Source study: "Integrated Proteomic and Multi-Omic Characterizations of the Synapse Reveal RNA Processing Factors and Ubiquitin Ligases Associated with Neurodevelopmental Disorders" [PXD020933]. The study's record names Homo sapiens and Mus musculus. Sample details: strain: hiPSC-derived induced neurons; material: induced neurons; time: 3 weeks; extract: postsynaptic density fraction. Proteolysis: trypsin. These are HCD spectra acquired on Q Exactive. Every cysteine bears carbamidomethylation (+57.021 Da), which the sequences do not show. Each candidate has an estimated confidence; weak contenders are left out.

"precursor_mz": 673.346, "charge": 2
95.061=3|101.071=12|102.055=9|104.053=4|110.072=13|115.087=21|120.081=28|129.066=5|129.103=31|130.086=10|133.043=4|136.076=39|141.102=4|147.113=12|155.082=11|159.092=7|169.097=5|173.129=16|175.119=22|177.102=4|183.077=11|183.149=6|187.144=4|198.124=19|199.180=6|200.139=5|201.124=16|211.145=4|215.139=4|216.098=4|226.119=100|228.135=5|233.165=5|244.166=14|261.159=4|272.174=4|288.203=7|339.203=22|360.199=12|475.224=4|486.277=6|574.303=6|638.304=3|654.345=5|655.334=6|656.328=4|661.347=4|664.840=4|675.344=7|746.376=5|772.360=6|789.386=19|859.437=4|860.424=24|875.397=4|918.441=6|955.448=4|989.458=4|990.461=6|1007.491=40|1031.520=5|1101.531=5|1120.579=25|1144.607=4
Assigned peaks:
y1 +R	175.12
y3 +NA	360.20
y4 +D	475.22
y6 +TV	675.34
y7 +N	789.39
y8 +A	860.42
y9 +F	1007.49
y10 +I	1120.58
b2 +(+26.02)-AQ	226.12
b3 +I	339.20
b4 +F	486.28
y7-NH3	772.36
y9-NH3	990.46
a2	198.12
precursor-NH3²⁺	664.84
internal TV-CO	173.13
internal TV	201.12
internal NT	216.10
internal IF-CO	233.17
internal IF	261.16
imm(Q)	101.07
imm(F)	120.08
Best hit: (+26.02)-AQIFANTVDNAR
Match confidence: 0.85
Lower-ranked matches: -
Modified residues: an acetaldehyde adduct on the N-terminus
Monoisotopic mass: 1344.6786 Da
Cleavages seen: 8 of 11
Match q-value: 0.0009
Protein: Keratin, type I cytoskeletal 18 (KRT18, P05783)
Species: Homo sapiens
Residues the ladder does not order: A1-Q2, T7-V8, N10-A11